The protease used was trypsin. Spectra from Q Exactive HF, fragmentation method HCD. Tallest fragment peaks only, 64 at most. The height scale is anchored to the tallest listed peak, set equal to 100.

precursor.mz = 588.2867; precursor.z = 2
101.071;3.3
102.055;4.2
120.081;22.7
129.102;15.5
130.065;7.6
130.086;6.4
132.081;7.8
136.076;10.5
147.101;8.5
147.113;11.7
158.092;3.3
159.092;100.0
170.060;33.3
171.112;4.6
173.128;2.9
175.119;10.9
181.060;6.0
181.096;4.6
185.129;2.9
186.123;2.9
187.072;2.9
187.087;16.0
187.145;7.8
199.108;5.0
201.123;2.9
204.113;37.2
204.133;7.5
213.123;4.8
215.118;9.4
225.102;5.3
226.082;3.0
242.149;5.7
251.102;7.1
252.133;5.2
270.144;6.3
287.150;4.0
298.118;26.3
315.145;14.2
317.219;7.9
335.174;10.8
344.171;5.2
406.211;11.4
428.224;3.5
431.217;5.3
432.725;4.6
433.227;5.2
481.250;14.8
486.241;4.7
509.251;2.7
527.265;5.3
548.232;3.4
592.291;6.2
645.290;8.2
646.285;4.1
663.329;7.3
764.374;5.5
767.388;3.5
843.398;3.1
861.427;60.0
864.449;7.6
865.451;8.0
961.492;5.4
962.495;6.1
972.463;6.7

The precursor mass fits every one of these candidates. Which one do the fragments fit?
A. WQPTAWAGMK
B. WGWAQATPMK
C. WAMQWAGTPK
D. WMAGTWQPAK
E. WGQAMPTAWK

WQPTAWAGMK, candidate A. Matched b and y ions: 9 for A, 1 for B, 1 for C, 1 for D and 2 for E.

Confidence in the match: 0.98
Peak identities: y1 +K (147.113); y3 +GM (335.174); y4 +A (406.211); y5 +W (592.291); y6 +A (663.329); y7 +T (764.374); y8 +P (861.427); y8²⁺ (431.217); b2 +WQ (315.145); y1-H2O (129.102); y1-NH3 (130.086); y9-NH3 (972.463); y9-H2O²⁺ (486.241); b2-NH3 (298.118); a2 (287.150); int. PT-CO (171.112); int. PT-H2O (181.096); int. PT (199.108); int. PTA-H2O (252.133); int. PTA (270.144); imm Q (101.071); imm W (159.092)